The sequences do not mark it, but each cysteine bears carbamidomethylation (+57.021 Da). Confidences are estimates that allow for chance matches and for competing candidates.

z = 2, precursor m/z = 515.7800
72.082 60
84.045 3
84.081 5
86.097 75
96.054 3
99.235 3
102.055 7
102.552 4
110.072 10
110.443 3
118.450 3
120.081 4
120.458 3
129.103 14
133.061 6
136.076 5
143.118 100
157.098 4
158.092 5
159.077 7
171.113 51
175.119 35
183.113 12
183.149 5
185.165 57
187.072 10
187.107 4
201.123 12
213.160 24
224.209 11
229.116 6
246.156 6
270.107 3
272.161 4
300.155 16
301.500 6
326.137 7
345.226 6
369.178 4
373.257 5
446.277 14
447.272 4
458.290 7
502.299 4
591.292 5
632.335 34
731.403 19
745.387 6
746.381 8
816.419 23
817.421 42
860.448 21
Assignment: AVEVDATVAR
Confidence in the match: 99%
Modifications: none
Monoisotopic mass: 1029.5455 Da
Matched intensity: 53%
Backbone bonds with an ion: 7 of 9
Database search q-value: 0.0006
Observed mass: 1029.545 Da
Residues whose order the peaks leave open: A1-V2, D5-A6
Annotation: imm V at 72.082, imm E-H2O at 84.045, imm E at 102.055, a2 at 143.118, y1-NH3 at 158.092, internal-DA-CO at 159.077, b2 at 171.113, y1 at 175.119, internal-TV-H2O at 183.113, internal-DA at 187.072, internal-TV at 201.123, y2 at 246.156, a3 at 272.161, b3 at 300.155, y3 at 345.226, y4 at 446.277, y6 at 632.335, y7 at 731.403, y8 at 860.448

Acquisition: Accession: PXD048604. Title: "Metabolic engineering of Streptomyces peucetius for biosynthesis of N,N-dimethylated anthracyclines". Sample source (organism): Streptomyces peucetius subsp. caesius. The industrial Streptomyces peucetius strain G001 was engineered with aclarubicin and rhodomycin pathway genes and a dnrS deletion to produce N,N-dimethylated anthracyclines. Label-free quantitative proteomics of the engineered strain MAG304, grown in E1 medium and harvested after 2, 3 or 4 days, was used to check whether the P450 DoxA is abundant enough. Digestion of the proteins employed trypsin. Mass spectrometer Q Exactive HF, fragmentation HCD.